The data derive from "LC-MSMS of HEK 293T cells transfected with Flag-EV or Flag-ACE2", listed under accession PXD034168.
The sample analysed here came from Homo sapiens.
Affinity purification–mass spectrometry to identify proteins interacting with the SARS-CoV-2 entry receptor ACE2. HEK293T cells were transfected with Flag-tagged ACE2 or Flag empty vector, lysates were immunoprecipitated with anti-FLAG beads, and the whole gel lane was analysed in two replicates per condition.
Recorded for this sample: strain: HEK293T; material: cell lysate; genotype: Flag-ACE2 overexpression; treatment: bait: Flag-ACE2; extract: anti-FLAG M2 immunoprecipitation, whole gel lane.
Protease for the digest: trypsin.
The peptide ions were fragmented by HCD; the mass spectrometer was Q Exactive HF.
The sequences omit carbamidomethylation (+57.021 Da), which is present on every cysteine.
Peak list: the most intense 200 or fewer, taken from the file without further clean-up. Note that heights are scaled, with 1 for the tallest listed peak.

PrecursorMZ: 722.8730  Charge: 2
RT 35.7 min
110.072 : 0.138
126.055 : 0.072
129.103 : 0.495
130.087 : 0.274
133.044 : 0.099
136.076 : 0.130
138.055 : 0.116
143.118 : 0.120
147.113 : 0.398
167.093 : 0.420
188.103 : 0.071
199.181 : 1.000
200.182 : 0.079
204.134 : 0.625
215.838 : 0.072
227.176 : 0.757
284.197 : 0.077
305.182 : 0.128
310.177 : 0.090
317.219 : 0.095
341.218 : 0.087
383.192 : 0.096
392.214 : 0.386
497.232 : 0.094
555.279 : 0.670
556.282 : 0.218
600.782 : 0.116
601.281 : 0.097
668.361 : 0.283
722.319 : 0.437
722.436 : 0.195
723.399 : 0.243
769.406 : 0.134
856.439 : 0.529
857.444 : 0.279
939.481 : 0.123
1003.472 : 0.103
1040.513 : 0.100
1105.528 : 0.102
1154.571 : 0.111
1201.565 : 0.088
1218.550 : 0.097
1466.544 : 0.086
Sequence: ILNTM[Oxidation]STIYSTGK [99%]
Mods: oxidation on M5 | Monoisotopic mass: 1443.7279 Da | Precursor mass error: +2.4 ppm | Cleavages seen: 11 of 12 | Taxon: Homo sapiens | Observed mass: 1443.731 Da | Peptide ends: one end was not made by the enzyme | Residues the ladder does not order: none
Matched peaks:
  147.113 y1
  204.134 y2
  305.182 y3
  392.214 y4
  555.279 y5
  668.361 y6
  769.406 y7
  856.439 y8
  1003.472 y9
  227.176 b2
  341.218 b3
  129.103 y1-18
  130.087 y1-17
  939.481 y9-64
  1154.571 y11-64
  600.782 y11-18^2
  199.181 a2
  136.076 imm. Y
  200.182 a2 isotope
  556.282 y5 isotope
  601.281 y11-18^2 isotope
  857.444 y8 isotope